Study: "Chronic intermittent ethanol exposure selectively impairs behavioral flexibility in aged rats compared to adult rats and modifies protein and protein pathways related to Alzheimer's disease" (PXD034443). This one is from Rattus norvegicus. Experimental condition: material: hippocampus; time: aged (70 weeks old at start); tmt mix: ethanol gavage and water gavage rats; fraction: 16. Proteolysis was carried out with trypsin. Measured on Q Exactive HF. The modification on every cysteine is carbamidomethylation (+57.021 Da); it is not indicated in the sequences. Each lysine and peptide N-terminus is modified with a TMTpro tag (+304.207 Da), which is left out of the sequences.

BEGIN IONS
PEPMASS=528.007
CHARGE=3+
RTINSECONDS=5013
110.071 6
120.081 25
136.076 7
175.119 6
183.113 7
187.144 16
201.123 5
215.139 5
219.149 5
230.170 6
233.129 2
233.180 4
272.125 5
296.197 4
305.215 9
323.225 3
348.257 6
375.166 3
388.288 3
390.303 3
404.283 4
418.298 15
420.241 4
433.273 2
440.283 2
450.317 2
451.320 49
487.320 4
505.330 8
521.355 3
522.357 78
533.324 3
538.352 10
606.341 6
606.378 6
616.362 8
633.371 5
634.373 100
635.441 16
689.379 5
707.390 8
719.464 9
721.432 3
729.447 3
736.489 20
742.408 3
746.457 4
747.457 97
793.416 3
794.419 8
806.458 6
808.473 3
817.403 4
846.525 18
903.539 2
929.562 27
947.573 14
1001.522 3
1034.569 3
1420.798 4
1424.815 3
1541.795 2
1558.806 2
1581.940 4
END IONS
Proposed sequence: LSEIVTLAK 99%
Modified residues: only the fixed ones | Molecular formula: C60[13C]14H130N12[15N]4O20 | Bond coverage: 8 of 8 | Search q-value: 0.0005 | Protein: Succinate--CoA ligase [ADP-forming] subunit beta, mitochondrial (Sucla2, A0A8I6A1U8) | Organism: Rattus norvegicus | Observed mass: 1580.999 Da | Order not fixed by the main ion series: none
Interpreted peaks:
VT-H2O internal	183.11
TL-CO internal	187.14
VT internal	201.12
TL internal	215.14
cleaved tag	305.22
a1	390.30
b1	418.30
y1	451.32
b2-H2O	487.32
b2	505.33
y2	522.36
a3	606.38
b3-H2O	616.36
b3	634.37
y3	635.44
y4-NH3	719.46
b4-H2O	729.45
y4	736.49
b4	747.46
b5	846.53
b6-H2O	929.56
b6	947.57